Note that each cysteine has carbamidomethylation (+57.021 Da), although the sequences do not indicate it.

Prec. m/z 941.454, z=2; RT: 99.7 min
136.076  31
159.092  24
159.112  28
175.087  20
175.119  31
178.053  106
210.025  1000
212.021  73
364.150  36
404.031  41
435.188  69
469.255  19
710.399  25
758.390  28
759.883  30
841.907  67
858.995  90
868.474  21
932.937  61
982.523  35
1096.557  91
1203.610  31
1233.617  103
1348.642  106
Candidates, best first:
- AEYAVDHNNGTGALFFR (probable)
Calculated monoisotopic mass: 1880.8806 Da
Explained intensity: 30%
Bond coverage: 10 of 16
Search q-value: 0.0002
Precursor neutral mass: 1880.893 Da
Fragment annotation: 136.08 = Imm-Y; 175.12 = y1; 364.15 = b3; 435.19 = b4; 469.26 = y3; 710.40 = y6; 759.88 = y14²⁺; 868.47 = y8; 932.94 = p-NH3²⁺; 982.52 = y9; 1096.56 = y10; 1233.62 = y11; 1348.64 = y12

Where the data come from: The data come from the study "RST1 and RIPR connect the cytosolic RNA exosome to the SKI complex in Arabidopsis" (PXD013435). Sample from Arabidopsis thaliana. Sample details: strain: Col-0; material: flower buds. Digestion was done with trypsin. Instrument for these spectra: Q Exactive.